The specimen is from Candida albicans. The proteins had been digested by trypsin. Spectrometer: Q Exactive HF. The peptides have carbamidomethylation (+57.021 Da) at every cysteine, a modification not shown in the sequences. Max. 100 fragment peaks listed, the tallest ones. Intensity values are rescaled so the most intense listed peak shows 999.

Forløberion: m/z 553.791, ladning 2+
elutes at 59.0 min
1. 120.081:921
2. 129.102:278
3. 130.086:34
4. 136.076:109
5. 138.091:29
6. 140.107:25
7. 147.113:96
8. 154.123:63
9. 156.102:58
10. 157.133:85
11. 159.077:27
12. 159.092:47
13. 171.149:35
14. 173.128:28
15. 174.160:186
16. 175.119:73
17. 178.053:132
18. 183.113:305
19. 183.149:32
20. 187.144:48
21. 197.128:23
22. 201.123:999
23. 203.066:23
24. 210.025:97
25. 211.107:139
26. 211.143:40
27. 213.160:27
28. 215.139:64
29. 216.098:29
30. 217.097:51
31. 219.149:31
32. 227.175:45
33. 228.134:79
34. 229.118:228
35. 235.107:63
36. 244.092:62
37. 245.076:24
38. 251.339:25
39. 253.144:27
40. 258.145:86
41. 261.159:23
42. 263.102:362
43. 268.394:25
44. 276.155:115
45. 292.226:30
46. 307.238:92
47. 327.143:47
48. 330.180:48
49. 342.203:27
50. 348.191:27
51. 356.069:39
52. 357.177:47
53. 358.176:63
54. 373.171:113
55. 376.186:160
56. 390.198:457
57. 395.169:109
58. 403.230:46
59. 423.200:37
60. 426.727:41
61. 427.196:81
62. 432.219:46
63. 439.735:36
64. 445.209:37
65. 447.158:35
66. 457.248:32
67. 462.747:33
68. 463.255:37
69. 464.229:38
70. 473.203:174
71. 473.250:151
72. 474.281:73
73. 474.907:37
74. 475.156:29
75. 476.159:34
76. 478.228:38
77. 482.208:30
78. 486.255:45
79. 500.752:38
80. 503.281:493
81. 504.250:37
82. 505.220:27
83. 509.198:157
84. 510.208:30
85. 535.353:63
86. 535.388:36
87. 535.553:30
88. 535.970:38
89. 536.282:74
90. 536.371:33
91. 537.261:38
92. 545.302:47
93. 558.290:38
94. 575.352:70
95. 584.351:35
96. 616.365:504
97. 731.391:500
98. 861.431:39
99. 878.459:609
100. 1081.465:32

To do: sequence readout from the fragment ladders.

Precursor at m/z 553.791 and 2+, hence neutral mass 1105.567 Da.

y series, C-terminal end first, starting from the mass of water plus a proton (19.018):
y1 147.113: +128.095 = K
y2 276.155: +129.042 = E
y3 390.198: +114.043 = N
y4 503.281: +113.083 = L/I
y5 616.365: +113.084 = L/I
y6 731.391: +115.026 = D
y7 878.459: +147.068 = F
MH+ - last y ion: 228.12 = a gap that could be D + L/I, or E + V

b ladder, starting at 1.007 for a proton, read from the N-terminus:
b2 229.118: +228.111 = a gap that could be D + L/I, or E + V, or M + P
b3 376.186: +147.068 = F

These steps get as far as [228.111 Da]FDLLNEK, leaving the gaps open. L = Leu or Ile.

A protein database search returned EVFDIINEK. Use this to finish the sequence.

- EV: calculated 228.111, observed 228.111
Whole peptide: calculated 1105.566 Da, measured 1105.567.

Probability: 0.99
Ion assignments: 147.113 is y1 | 276.155 is y2 | 390.198 is y3 | 503.281 is y4 | 616.365 is y5 | 731.391 is y6 | 878.459 is y7 | 439.735 is y7^2 | 229.118 is b2 | 376.186 is b3 | 129.102 is y1-H2O | 130.086 is y1-NH3 | 258.145 is y2-H2O | 373.171 is y3-NH3 | 486.255 is y4-NH3 | 861.431 is y7-NH3 | 211.107 is b2-H2O | 358.176 is b3-H2O | 473.203 is b4-H2O | 201.123 is a2 | 348.191 is a3 | 216.098 is internal-NE-CO | 227.175 is internal-II | 228.134 is internal-IN | 235.107 is internal-FD-CO | 244.092 is internal-NE | 263.102 is internal-FD | 342.203 is internal-DII | 357.177 is internal-INE | 120.081 is F immonium